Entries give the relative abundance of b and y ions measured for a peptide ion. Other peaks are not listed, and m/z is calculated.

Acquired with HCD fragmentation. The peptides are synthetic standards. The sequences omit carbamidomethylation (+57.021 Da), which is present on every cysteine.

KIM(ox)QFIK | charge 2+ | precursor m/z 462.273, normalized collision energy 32
1) 147.113(100%) y1
2) 682.359(59%) y5
3) 664.349(52%) b5
4) 795.443(48%) y6
5) 517.280(35%) b4
6) 260.197(24%) y2
7) 777.433(19%) b6
8) 407.265(17%) y3
9) 535.324(13%) y4
10) 242.186(11%) b2
11) 389.222(11%) b3
12) 259.144(4%) b4²⁺
13) 398.225(4%) y6²⁺

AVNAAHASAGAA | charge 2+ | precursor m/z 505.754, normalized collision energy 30
1) 850.417(100%) b10
2) 840.396(67%) y10
3) 171.113(47%) b2
4) 161.092(37%) y2
5) 921.454(27%) b11
6) 635.326(20%) b7
7) 722.358(17%) b8
8) 285.156(15%) b3
9) 793.395(15%) b9
10) 564.289(14%) b6
11) 726.353(14%) y9
12) 425.712(13%) b10²⁺
13) 655.316(12%) y8
14) 218.114(10%) y3
15) 584.279(10%) y7
16) 376.183(9%) y5
17) 356.193(5%) b4
18) 289.151(4%) y4
19) 397.201(3%) b9²⁺
20) 461.230(3%) b11²⁺
21) 328.162(2%) y8²⁺
22) 361.683(2%) b8²⁺
23) 427.230(2%) b5
24) 939.464(1%) y11

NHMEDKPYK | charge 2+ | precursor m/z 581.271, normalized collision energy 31
1) 252.109(100%) b2
2) 910.434(90%) y7
3) 524.250(57%) y8²⁺
4) 407.229(53%) y3
5) 147.113(39%) y1
6) 535.324(36%) y4
7) 627.219(25%) b5
8) 779.393(24%) y6
9) 383.150(23%) b3
10) 310.176(14%) y2
11) 650.351(8%) y5
12) 755.314(6%) b6
13) 508.219(4%) b8²⁺

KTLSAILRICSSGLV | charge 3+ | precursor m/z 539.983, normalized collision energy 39
1) 118.086(100%) y1
2) 694.390(19%) b13²⁺
3) 231.170(12%) y2
4) 501.303(12%) b5
5) 230.150(11%) b2
6) 694.900(11%) y13²⁺
7) 1243.719(9%) b11
8) 578.847(7%) b10²⁺
9) 1387.773(7%) b13
10) 343.234(6%) b3
11) 442.290(6%) b8²⁺
12) 614.387(6%) b6
13) 665.879(5%) b12²⁺
14) 498.832(4%) b9²⁺
15) 622.363(4%) b11²⁺
16) 430.266(3%) b4
17) 883.572(3%) b8
18) 1388.793(3%) y13
19) 638.358(2%) y12²⁺
20) 750.932(2%) b14²⁺
21) 996.656(1%) b9

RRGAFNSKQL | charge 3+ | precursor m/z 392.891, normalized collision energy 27
1) 459.257(100%) b8²⁺
2) 395.209(14%) b7²⁺
3) 523.286(12%) b9²⁺
4) 351.693(7%) b6²⁺
5) 404.222(7%) y7²⁺
6) 132.102(6%) y1
7) 260.160(3%) y2